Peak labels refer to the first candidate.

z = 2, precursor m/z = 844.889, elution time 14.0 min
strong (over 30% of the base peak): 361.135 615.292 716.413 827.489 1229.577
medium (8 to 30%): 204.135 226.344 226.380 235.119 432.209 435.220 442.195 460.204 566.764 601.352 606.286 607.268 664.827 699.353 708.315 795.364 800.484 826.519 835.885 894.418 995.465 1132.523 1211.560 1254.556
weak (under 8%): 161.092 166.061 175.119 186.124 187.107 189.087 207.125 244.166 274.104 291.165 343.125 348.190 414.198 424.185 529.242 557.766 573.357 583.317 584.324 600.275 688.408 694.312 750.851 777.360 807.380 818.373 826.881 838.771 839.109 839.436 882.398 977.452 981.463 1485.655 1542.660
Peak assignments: 204.135 -> y2 +GK, 291.165 -> y3 +S, 348.190 -> y4 +G, 435.220 -> y5 +S, 607.268 -> y7 +GD, 708.315 -> y8 +T, 807.380 -> y9 +V, 894.418 -> y10 +S, 995.465 -> y11 +T, 1132.523 -> y12 +H, 566.764 -> y12 2+, 1229.577 -> y13 +P, 615.292 -> y13 2+, 664.827 -> y14 2+ +V, 750.851 -> y16 2+ +GD, 189.087 -> b2 +ST, 361.135 -> b4 +GD, 460.204 -> b5 +V, 694.312 -> b7 +PH, 795.364 -> b8 +T, 882.398 -> b9 +S, 981.463 -> b10 +V, 1254.556 -> b13 +TGD, 1485.655 -> b16 +SGS, 1542.660 -> b17 +G, 186.124 -> y2-H2O, 187.107 -> y2-NH3, 977.452 -> y11-H2O, 557.766 -> y12-H2O 2+, 1211.560 -> y13-H2O, 606.286 -> y13-H2O 2+, 343.125 -> b4-H2O, 442.195 -> b5-H2O, 777.360 -> b8-H2O, 161.092 -> a2, 432.209 -> a5, 835.885 -> parent-H2O 2+, 207.125 -> internal PH-CO, 235.119 -> internal PH, 274.104 -> internal TGD
Shortlist:
1) STGDVPHTSVTGDSGSGK 0.99
Modifications: none
Bonds covered: 14 of 17
Organism: Homo sapiens
Order not fixed by the main ion series: S1-T2, G3-D4, G12-D13

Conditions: The sample originates from Homo sapiens. The peptides come from proteins digested with trypsin. Acquisition details: instrument Orbitrap Exploris 480, fragmentation HCD.